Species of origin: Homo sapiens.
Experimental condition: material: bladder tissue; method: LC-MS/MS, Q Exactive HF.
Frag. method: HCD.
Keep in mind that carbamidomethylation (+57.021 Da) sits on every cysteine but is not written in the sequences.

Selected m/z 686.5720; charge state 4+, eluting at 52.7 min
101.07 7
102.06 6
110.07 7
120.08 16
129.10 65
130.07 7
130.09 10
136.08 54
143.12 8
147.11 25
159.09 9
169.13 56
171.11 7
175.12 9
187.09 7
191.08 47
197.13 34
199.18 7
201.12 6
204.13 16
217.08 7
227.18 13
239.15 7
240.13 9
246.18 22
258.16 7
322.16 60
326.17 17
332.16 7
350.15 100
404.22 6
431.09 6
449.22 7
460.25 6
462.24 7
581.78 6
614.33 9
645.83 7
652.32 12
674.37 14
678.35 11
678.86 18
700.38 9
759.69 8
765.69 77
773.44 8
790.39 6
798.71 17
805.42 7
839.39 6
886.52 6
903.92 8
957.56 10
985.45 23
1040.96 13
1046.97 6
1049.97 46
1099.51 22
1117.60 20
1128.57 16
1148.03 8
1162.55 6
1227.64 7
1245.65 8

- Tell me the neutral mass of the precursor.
  In daltons, 2742.259, from (m/z − 1.00728) × 4.

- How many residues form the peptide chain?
  It has 22 residues.

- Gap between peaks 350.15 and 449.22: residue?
  Between the peaks lies a gap of 99.07, matching valine (V), for which the residue mass is 99.07.

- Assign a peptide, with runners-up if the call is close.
  YWVPVEYEEEEKKEDKEEKAEG 0.99

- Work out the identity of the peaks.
  - 102.06: Imm-E
- 136.08: Imm-Y
- 159.09: Imm-W
- 169.13: int(VP-CO)
- 197.13: int(VP)
- 322.16: a(2)
- 326.17: int(PVE)
- 350.15: b(2)
- 404.22: y(4)
- 449.22: b(3)
- 581.78: y(10)(2+)
- 645.83: y(11)(2+)
- 765.69: y(19)(3+)
- 790.39: y(7)
- 798.71: y(20)(3+)
- 839.39: y(14)(2+)
- 903.92: y(15)(2+)
- 985.45: y(16)(2+)
- 1040.96: y(17)-H2O(2+)
- 1049.97: y(17)(2+)
- 1099.51: y(18)(2+)
- 1148.03: y(19)(2+)
- 1162.55: y(10)

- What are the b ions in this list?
  b2 and b3.

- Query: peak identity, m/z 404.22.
  m/z 404.22, ion y(4), the last 4 residues (KAEG), charge 1+.

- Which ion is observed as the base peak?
  m/z 350.15 is identified as b(2), representing the first 2 residues (YW), charge 1+.